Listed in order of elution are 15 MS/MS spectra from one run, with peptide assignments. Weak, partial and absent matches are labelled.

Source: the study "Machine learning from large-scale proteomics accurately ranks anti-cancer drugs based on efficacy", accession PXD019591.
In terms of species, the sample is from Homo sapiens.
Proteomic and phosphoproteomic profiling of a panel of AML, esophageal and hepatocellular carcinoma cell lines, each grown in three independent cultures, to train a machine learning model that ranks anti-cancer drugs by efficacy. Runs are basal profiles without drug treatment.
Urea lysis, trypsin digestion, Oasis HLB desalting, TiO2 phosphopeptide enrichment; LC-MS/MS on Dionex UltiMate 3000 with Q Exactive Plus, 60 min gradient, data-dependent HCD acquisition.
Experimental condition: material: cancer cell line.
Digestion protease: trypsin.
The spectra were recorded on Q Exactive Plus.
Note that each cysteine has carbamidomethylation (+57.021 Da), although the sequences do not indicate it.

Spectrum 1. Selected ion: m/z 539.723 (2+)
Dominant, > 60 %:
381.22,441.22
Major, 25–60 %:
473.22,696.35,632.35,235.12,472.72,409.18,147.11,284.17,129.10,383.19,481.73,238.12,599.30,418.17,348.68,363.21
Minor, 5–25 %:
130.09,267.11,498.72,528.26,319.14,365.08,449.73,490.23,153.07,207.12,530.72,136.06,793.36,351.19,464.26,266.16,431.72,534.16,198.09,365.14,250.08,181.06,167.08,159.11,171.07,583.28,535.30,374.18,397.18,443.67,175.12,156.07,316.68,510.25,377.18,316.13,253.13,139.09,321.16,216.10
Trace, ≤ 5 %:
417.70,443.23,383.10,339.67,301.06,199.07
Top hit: QSS[Phospho]PAM[Oxidation]PHK
Conf.: near certain, 99%
Elemental formula: C41H68N13O17PS
Bonds covered: 7 of 8
Protein match: TRAF2 and NCK-interacting protein kinase (TNIK, Q9UKE5)
Organism: Homo sapiens
Annotated peaks:
129.10  y_1-H2O
130.09  y_1-NH3
147.11  y_1
198.09  b_2-H2O
199.07  b_2-NH3
216.10  b_2
266.16  y_2-H2O
284.17  y_2
316.13  PAM[Oxidation] internal
316.68  y_6-CH4SO^2
348.68  y_6^2
363.21  y_3-H2O
365.08  b_3-H2O
381.22  y_3
383.10  b_3
383.19  y_7-H3PO4^2
464.26  y_4-CH4SO
510.25  y_4-H2O
528.26  y_4
530.72  parent-H2O^2
534.16  b_5-NH3
535.30  y_5-CH4SO
599.30  y_5
632.35  y_6-CH4SO
696.35  y_6

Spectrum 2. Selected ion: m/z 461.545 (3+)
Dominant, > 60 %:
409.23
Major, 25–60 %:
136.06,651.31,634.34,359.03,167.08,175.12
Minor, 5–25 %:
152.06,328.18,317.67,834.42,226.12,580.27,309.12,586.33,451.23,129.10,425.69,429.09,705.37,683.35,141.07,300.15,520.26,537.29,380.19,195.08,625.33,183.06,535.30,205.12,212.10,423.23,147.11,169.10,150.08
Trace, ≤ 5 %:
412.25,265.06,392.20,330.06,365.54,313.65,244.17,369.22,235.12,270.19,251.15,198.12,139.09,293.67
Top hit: AS[Phospho]PNVEAPQPHR
Conf.: near certain, 99%
Elemental formula: C55H88N19O21P
Bonds covered: 6 of 11
Protein match: Lipopolysaccharide-responsive and beige-like anchor protein (LRBA, P50851)
Organism: Homo sapiens
Annotated peaks:
169.10  AP internal
175.12  y_1
198.12  PQ-CO internal
205.12  y_3^2
212.10  PN internal
226.12  PQ internal
235.12  PH internal
265.06  S[Phospho]P internal
300.15  VEA internal
317.67  y_5^2
392.20  y_3-NH3
409.23  y_3
451.23  b_5-H3PO4
520.26  y_4-NH3
537.29  y_4
580.27  b_6-H3PO4
634.34  y_5
651.31  b_7-H3PO4
705.37  y_6
834.42  y_7

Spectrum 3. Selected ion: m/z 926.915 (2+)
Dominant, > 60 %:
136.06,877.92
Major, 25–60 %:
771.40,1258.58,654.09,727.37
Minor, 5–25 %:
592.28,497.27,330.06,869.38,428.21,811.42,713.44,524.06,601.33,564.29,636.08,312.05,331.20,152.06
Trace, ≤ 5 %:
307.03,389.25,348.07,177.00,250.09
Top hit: GVGSGPHPPDTQQPS[Phospho]PSK
Conf.: toss-up, 60%
Annotated peaks:
331.20  y_3
497.27  y_5-H3PO4
564.29  a_7
592.28  b_7
877.92  parent-H3PO4^2
1258.58  b_13

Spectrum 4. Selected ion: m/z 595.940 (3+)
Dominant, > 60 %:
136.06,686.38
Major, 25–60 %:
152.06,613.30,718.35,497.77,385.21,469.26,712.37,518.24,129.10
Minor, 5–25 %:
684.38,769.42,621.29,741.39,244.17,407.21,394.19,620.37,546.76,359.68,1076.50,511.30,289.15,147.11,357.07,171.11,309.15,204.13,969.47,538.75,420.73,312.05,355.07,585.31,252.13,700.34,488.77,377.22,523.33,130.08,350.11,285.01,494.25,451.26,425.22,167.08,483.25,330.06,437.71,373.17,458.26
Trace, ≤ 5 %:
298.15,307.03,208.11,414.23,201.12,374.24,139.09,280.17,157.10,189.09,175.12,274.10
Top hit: AVSLDSPVS[Phospho]VGSS[Phospho]PPVK
Conf.: long shot, 20%
Alternative assignments: AVSLDSPVS[Phospho]VGS[Phospho]SPPVK, long shot, 15%; AVSLDS[Phospho]PVS[Phospho]VGSSPPVK, long shot, 10%
Annotated peaks, taking the likeliest candidate:
129.10  y_1-H2O
130.08  y_1-NH3
147.11  y_1
171.11  b_2
769.42  b_8

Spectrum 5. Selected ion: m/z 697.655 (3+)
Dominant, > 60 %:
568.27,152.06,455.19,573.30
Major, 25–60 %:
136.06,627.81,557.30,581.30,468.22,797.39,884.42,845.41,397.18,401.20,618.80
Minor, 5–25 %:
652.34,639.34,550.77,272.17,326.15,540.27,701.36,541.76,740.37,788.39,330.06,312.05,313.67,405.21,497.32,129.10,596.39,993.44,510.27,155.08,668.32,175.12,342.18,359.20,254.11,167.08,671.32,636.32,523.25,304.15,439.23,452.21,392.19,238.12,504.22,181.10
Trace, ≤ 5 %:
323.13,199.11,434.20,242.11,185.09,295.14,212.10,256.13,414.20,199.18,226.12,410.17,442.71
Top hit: AAS[Phospho]GGAALASPGPGTGSGAPAGSGGK
Conf.: near certain, 98%
Elemental formula: C82H136N27O35P
Bonds covered: 8 of 25
Protein match: Ras-interacting protein 1 (RASIP1, Q5U651)
Organism: Homo sapiens
Annotated peaks:
129.10  y_1-H2O
212.10  b_3-H3PO4
226.12  GAP internal
238.12  ASP-H2O internal
242.11  SPG internal
256.13  ASP internal
313.67  y_8-H2O^2
326.15  b_5-H3PO4
342.18  y_9-H2O^2
397.18  b_6-H3PO4
405.21  y_5
414.20  y_11-H2O^2
468.22  b_7-H3PO4
541.76  y_14-H2O^2
550.77  y_14^2
573.30  y_7
581.30  b_8-H3PO4
618.80  y_16-H2O^2
627.81  y_16^2
652.34  b_9-H3PO4
671.32  y_17^2
701.36  y_9
788.39  y_10
845.41  y_11

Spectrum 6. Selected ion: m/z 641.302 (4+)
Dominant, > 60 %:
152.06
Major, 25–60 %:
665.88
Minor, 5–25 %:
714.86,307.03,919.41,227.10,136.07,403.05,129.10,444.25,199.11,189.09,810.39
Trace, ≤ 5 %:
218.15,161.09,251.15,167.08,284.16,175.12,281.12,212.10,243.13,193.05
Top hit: TSLEVS[Phospho]PNPEPPEKPVRT[Phospho]PEAK
Conf.: toss-up, 55%
Annotated peaks:
129.10  y_1-H2O
161.09  a_2
189.09  b_2
218.15  y_2
284.16  b_3-H2O
444.25  y_4
665.88  y_12-H3PO4^2
714.86  y_12^2
810.39  b_8-H3PO4

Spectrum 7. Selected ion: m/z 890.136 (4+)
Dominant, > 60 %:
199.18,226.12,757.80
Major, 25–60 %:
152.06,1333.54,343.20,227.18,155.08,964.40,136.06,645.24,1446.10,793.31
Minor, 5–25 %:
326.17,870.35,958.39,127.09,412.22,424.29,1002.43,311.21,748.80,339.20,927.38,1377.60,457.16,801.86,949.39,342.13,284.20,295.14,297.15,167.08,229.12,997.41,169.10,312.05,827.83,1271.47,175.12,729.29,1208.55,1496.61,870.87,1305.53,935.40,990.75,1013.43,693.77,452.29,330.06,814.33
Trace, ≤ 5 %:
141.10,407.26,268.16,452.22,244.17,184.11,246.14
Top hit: LLGPAPEDDGGHNDHSQPQASQDQDSHTLS[Phospho]PQV
Conf.: likely, 75%
Alternative assignments: LLGPAPEDDGGHNDHSQPQASQDQDS[Phospho]HTLSPQV, long shot, 10%
Annotated peaks, taking the likeliest candidate:
199.18  a_2
226.12  GPA internal
227.18  b_2
229.12  y_2-NH3
246.14  y_2
268.16  LGP internal
284.20  b_3
297.15  PQA internal
326.17  y_3-NH3
339.20  LGPA internal
342.13  PED internal
343.20  y_3
412.22  y_4-H3PO4
424.29  a_5
452.29  b_5
457.16  PEDD internal
870.87  b_17^2
964.40  y_17-H2O^2
1208.55  y_11-H3PO4
1305.53  b_25^2

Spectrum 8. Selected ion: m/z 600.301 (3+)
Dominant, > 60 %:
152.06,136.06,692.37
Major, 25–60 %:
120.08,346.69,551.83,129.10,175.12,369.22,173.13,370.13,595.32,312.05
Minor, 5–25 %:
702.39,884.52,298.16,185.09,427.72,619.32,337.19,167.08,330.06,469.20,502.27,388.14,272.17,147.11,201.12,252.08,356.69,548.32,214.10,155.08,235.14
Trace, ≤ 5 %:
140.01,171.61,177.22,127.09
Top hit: SPS[Phospho]PPLPTHIPPEPPR
Conf.: toss-up, 60%
Alternative assignments: S[Phospho]PSPPLPTHIPPEPPR, long shot, 15%; SPSPPLPT[Phospho]HIPPEPPR, long shot, 15%
Protein match: Phosphatase and actin regulator 4 (PHACTR4, Q8IZ21)
Organism: Homo sapiens
Annotated peaks, taking the likeliest candidate:
167.08  b_2-H2O
175.12  y_1
185.09  b_2
272.17  y_2
298.16  y_5^2
346.69  y_6^2
369.22  y_3
595.32  y_5
692.37  y_6

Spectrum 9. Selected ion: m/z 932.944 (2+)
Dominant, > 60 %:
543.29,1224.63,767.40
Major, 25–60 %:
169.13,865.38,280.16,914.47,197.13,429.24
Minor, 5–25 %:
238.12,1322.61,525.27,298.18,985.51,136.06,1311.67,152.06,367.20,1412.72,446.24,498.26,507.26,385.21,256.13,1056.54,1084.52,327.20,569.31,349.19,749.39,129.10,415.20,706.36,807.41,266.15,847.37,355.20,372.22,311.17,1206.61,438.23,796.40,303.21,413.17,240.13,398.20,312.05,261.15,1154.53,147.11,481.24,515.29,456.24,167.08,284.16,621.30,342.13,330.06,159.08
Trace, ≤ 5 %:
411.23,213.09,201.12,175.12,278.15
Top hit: ASPVTSPAAAFPTAS[Phospho]PANK
Conf.: near certain, 99%
Elemental formula: C79H126N21O29P
Bonds covered: 9 of 18
Protein match: Bromodomain adjacent to zinc finger domain protein 2A (BAZ2A, Q9UIF9)
Organism: Homo sapiens
Annotated peaks:
129.10  y_1-H2O
147.11  y_1
169.13  PV-CO internal
197.13  PV internal
201.12  VT internal
238.12  b_3-H2O
240.13  PAA internal
256.13  b_3
261.15  y_2
266.15  SPV-H2O internal
280.16  PVT-H2O internal
284.16  SPV internal
298.18  PVT internal
311.17  PAAA internal
327.20  a_4
355.20  b_4
385.21  SPVT internal
411.23  y_4-H2O
429.24  y_4
438.23  b_5-H2O
456.24  b_5
498.26  y_5-H3PO4
569.31  y_6-H3PO4
767.40  y_8-H3PO4
847.37  y_8-H2O
865.38  y_8
914.47  y_9-H3PO4
985.51  y_10-H3PO4
1056.54  y_11-H3PO4
1154.53  y_11
1224.63  y_13-H3PO4
1311.67  y_14-H3PO4
1322.61  y_13
1412.72  y_15-H3PO4

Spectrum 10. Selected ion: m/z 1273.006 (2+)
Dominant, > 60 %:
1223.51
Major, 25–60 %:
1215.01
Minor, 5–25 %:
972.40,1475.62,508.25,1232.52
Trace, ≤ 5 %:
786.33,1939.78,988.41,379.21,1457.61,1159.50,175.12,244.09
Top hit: ENVEYIEREES[Phospho]DGEYDEFGR
Conf.: very likely, 90%
Elemental formula: C104H150N27O46P
Bonds covered: 6 of 19
Protein match: Zinc finger Ran-binding domain-containing protein 2 (ZRANB2, O95218)
Organism: Homo sapiens
Annotated peaks:
175.12  y_1
244.09  b_2
379.21  y_3
508.25  y_4
786.33  y_6
972.40  y_8
988.41  y_16-H3PO4^2
1159.50  y_19-H3PO4^2
1475.62  b_12-H3PO4
1939.78  b_16-H3PO4

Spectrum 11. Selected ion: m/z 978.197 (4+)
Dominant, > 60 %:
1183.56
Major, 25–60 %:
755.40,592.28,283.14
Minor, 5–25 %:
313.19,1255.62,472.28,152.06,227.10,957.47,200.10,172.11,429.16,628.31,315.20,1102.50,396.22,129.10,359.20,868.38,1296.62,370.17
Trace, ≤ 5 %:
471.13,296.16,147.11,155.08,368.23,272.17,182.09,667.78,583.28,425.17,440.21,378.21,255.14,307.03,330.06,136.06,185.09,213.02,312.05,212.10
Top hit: QAIPESEAEDQEREPPSATVS[Phospho]PGQIPESDPADLSPR
Conf.: toss-up, 55%
Alternative assignments: QAIPES[Phospho]EAEDQEREPPSATVSPGQIPESDPADLSPR, long shot, 15%; QAIPESEAEDQEREPPS[Phospho]ATVSPGQIPESDPADLSPR, long shot, 10%; QAIPESEAEDQEREPPSAT[Phospho]VSPGQIPESDPADLSPR, long shot, 5%
Protein match: Protein MTSS 1 (MTSS1, O43312)
Organism: Homo sapiens
Annotated peaks, taking the likeliest candidate:
155.08  PG internal
172.11  a_2
182.09  b_2-H2O
185.09  PS internal
200.10  b_2
227.10  PE internal
255.14  y_2-NH3
272.17  y_2
283.14  PGQ internal
296.16  b_3-NH3
313.19  b_3
359.20  y_3
378.21  y_7^2
396.22  PGQI internal
429.16  PESD internal
472.28  y_4
583.28  y_11-H2O^2
592.28  y_11^2
755.40  y_7
957.47  y_9
1183.56  y_11
1296.62  y_12

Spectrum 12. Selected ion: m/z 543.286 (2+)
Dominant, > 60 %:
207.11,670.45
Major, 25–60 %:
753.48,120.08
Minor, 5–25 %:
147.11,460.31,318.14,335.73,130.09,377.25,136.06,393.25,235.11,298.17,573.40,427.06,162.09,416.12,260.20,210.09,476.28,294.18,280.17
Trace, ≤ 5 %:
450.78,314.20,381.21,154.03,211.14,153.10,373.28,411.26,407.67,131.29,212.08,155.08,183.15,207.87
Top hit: SFT[Phospho]PLSILK
Conf.: near certain, 99%
Elemental formula: C48H81N10O16P
Bonds covered: 7 of 8
Protein match: Cysteine/serine-rich nuclear protein 1 (CSRNP1, Q96S65)
Organism: Homo sapiens
Annotated peaks:
120.08  immonium F
130.09  y_1-NH3
147.11  y_1
183.15  PL-CO internal
207.11  a_2
211.14  PL internal
235.11  b_2
260.20  y_2
280.17  PLS-H2O internal
298.17  PLS internal
314.20  LSI internal
318.14  b_3-H3PO4
335.73  y_6^2
373.28  y_3
377.25  y_7-H3PO4^2
411.26  PLSI internal
416.12  b_3
450.78  y_8-H3PO4^2
460.31  y_4
573.40  y_5
670.45  y_6
753.48  y_7-H3PO4

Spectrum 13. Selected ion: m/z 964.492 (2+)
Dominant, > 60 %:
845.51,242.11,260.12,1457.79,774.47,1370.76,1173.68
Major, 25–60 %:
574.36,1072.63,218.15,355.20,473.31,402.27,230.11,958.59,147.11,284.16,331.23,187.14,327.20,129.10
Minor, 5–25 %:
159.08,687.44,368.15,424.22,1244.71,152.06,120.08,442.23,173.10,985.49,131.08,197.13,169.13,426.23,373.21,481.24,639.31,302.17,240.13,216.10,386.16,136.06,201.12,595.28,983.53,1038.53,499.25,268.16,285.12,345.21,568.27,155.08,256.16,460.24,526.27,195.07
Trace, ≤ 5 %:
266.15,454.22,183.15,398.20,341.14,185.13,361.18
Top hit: SATLSGS[Phospho]ATNLASLTAALAK
Conf.: near certain, 98%
Elemental formula: C78H139N22O32P
Bonds covered: 17 of 19
Protein match: Kinesin-like protein KIF13B (KIF13B, Q9NQT8)
Organism: Homo sapiens
Annotated peaks:
129.10  y_1-H2O
131.08  a_2
147.11  y_1
159.08  b_2
185.13  LA internal
201.12  y_2-NH3
216.10  TN internal
218.15  y_2
242.11  b_3-H2O
256.16  AAL internal
260.12  b_3
284.16  TLS-H2O internal
302.17  TLS internal
327.20  AALA internal
331.23  y_3
345.21  a_4
355.20  b_4-H2O
373.21  b_4
402.27  y_4
442.23  b_5-H2O
460.24  b_5
473.31  y_5
499.25  b_6-H2O
574.36  y_6
687.44  y_7
774.47  y_8
845.51  y_9
958.59  y_10
985.49  b_11-H3PO4
1072.63  y_11
1173.68  y_12
1244.71  y_13
1370.76  y_15-H3PO4
1457.79  y_16-H3PO4

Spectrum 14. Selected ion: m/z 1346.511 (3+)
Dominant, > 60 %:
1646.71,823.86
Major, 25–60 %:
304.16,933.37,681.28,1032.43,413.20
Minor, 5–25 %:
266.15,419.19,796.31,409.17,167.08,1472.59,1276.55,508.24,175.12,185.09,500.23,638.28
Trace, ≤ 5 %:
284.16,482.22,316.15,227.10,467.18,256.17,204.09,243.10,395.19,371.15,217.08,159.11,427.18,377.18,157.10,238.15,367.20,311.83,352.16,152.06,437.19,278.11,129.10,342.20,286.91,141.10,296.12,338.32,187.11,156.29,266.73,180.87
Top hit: [Acetyl]-AEPSVESSS[Phospho]PGGSATS[Phospho]DDHEFDPSADMLVHDFDDER
Conf.: long shot, 20%
Alternative assignments: [Acetyl]-AEPSVESSS[Phospho]PGGS[Phospho]ATSDDHEFDPSADMLVHDFDDER, long shot, 20%; [Acetyl]-AEPSVESSS[Phospho]PGGSAT[Phospho]SDDHEFDPSADMLVHDFDDER, long shot, 10%
Annotated peaks, taking the likeliest candidate:
157.10  PS-CO internal
159.11  SV-CO internal
167.08  PS-H2O internal
175.12  y_1
185.09  PS internal
187.11  SV internal
217.08  ES internal
227.10  EP internal
243.10  b_2
266.15  PSV-H2O internal
284.16  PSV internal
304.16  y_2
316.15  SVE internal
352.16  VHD internal
371.15  DPSA internal
409.17  b_4-H2O
413.20  EPSV internal
419.19  y_3
427.18  b_4
467.18  y_7^2
500.23  PSVES internal
508.24  b_5-H2O
681.28  y_5
796.31  y_6
823.86  y_14^2
933.37  y_7
1032.43  y_8
1276.55  y_10
1472.59  y_27-H3PO4^2
1646.71  y_14

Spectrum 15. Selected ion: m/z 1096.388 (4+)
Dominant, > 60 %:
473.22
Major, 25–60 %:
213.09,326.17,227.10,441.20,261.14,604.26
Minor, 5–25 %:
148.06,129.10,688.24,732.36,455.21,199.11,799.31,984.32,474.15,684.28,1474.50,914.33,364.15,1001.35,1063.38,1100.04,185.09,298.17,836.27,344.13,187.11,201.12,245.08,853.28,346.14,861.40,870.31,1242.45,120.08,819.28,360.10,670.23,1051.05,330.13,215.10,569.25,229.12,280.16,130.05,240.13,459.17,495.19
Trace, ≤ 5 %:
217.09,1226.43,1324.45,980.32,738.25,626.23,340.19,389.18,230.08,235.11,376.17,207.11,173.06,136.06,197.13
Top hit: FSEMM[Oxidation]NNMGGDEDVDLPEVDGADDDS[Phospho]QDS[Phospho]DDEKMPDLE
Conf.: very likely, 85%
Elemental formula: C167H254N42O84P2S4
Bonds covered: 13 of 37
Protein match: Prostaglandin E synthase 3 (PTGES3, Q15185)
Organism: Homo sapiens
Annotated peaks:
120.08  immonium F
130.05  y_1-H2O
148.06  y_1
173.06  GD internal
185.09  PD-CO internal
187.11  DV-CO internal
199.11  PE-CO internal
201.12  DL-CO internal
207.11  a_2
213.09  PD internal
215.10  DV internal
227.10  PE internal
229.12  DL internal
230.08  GGD internal
235.11  b_2
245.08  DE internal
261.14  y_2
326.17  DLP internal
330.13  DVD internal
340.19  LPE internal
344.13  MPD internal
346.14  b_3-H2O
360.10  DED internal
364.15  b_3
376.17  y_3
389.18  EKM internal
441.20  PEVD internal
455.21  y_4-H2O
459.17  DEDV internal
473.22  y_4
495.19  b_4
569.25  PEVDGA internal
604.26  y_5
732.36  y_6
738.25  b_6-H2O
853.28  b_7-NH3
861.40  y_7
870.31  b_7
984.32  b_8-NH3
1001.35  b_8
1242.45  y_22-H3PO4^2
1474.50  b_13